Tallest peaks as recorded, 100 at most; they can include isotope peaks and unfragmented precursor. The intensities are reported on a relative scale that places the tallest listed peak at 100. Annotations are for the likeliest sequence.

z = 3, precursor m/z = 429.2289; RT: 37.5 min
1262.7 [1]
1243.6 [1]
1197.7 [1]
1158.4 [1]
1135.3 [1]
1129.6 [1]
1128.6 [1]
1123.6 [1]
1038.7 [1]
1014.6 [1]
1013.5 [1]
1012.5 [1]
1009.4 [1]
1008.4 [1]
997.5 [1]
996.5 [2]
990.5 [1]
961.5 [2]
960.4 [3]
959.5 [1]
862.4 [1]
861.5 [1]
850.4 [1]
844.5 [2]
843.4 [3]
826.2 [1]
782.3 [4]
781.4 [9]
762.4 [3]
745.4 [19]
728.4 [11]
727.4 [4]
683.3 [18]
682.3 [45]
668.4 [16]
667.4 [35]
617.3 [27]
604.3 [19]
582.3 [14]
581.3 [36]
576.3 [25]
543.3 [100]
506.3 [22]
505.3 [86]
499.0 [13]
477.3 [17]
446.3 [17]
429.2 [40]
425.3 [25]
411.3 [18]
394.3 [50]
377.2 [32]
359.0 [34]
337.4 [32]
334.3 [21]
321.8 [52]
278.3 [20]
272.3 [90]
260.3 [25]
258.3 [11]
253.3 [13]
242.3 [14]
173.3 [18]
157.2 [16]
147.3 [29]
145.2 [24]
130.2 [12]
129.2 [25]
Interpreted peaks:
129.2: a1 or y1-18
147.3: y1
253.3: b4(2+)
278.3: y2
377.2: b3
425.3: y3
446.3: y8-18(2+)
477.3: a4
505.3: b4
581.3: y5
582.3: y5 13C
604.3: b5
682.3: y6
683.3: y6 13C
745.4: b7-17
762.4: b7
781.4: y7
782.3: y7 13C
843.4: b8-18
861.5: b8
Putative IDs:
1) RGYQVTGVFMK	confident, 99%
PTMs: none
Chemical formula: C58H92N16O15S
Theoretical neutral mass: 1284.6649 Da
Backbone bonds with an ion: 8 of 10
Protein's organism: Mus musculus
Measured neutral mass: 1284.665 Da
Order taken from the database: R1-Y3

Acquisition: The biological material was derived from Mus musculus. Sample details: strain: Swiss; material: brain synaptic membrane fraction; time: postnatal day 15. The proteins underwent trypsin digestion. Which instrument and fragmentation? Orbitrap Fusion and HCD. MS2 resolution: low (0.5 m/z tolerance).